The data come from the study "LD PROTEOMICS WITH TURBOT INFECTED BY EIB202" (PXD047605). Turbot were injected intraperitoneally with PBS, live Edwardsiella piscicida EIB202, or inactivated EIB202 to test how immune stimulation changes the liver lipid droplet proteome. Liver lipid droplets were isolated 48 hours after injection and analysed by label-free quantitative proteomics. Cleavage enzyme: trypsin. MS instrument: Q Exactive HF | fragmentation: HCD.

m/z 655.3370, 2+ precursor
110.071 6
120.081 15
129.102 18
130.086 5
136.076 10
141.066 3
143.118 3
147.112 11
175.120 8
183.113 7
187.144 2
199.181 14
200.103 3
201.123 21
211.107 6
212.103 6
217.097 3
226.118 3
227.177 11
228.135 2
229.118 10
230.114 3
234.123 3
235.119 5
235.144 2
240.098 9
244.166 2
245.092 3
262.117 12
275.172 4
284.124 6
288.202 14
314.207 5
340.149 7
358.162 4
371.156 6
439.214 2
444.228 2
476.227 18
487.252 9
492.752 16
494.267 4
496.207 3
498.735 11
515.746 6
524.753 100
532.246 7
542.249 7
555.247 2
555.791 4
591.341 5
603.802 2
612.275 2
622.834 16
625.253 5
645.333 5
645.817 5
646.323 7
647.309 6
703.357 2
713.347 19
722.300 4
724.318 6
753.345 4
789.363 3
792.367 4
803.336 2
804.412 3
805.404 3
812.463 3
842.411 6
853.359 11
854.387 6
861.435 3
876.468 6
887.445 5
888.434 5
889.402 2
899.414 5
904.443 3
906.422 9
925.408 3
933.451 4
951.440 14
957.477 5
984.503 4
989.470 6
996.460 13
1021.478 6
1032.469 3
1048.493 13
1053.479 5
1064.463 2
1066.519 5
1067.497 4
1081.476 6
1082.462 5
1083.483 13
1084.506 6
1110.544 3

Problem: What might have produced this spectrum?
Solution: ILSPGEPEPDQK (prob. 99%)

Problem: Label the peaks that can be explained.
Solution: 129.102 [y1-H2O] | 130.086 [y1-NH3] | 147.112 [y1] | 199.181 [a2] | 227.177 [b2] | 275.172 [y2] | 314.207 [b3] | 487.252 [y4] | 498.735 [y9^2] | 542.249 [y10^2] | 646.323 [precursor-H2O^2] | 713.347 [y6] | 805.404 [b8-H2O] | 899.414 [y8] | 996.460 [y9] | 1083.483 [y10]

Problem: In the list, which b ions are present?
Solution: b2 and b3.

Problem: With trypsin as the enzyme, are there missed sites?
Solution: No, none.